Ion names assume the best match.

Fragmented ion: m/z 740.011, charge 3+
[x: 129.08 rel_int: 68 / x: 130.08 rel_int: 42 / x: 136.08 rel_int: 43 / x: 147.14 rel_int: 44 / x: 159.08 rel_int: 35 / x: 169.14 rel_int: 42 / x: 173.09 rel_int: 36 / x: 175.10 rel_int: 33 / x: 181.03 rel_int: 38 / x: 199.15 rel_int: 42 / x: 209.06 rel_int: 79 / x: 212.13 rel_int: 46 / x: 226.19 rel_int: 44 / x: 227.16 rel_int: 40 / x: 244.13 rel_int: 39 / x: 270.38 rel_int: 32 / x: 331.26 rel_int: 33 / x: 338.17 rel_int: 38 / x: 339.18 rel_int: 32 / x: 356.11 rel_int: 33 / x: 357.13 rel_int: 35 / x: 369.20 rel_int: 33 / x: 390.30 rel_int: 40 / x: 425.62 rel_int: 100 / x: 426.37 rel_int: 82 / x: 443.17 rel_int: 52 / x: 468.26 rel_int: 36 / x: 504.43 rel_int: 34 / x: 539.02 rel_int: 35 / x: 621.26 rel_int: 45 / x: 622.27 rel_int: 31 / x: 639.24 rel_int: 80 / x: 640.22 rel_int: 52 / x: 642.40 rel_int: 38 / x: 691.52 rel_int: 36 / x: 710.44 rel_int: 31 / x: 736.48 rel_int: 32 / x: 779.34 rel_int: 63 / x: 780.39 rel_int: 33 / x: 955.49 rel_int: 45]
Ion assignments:
639.24	b6
209.06	b2
129.08	y1-H2O
779.34	b8-H2O
443.17	b4
955.49	y9
147.14	y1
244.13	y2
181.03	a2
338.17	b3-H2O
468.26	y4
780.39	b8-H2O isotope
331.26	y3
356.11	b3
Candidate: HAFSPVASVES(ph)ASGETLHSPK (about even); else HAFSPVAS(ph)VESASGETLHSPK (less likely); else HAFSPVASVESASGET(ph)LHSPK (less likely); else HAFSPVASVESAS(ph)GETLHSPK (less likely)
Protein: Alpha-2-HS-glycoprotein (Ahsg, P29699)
Position in protein: 302-322
Species: Mus musculus

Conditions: Sample source (organism): Mus musculus. Recorded on Orbitrap Fusion Lumos. Expect fragment mass errors of up to 0.5 m/z.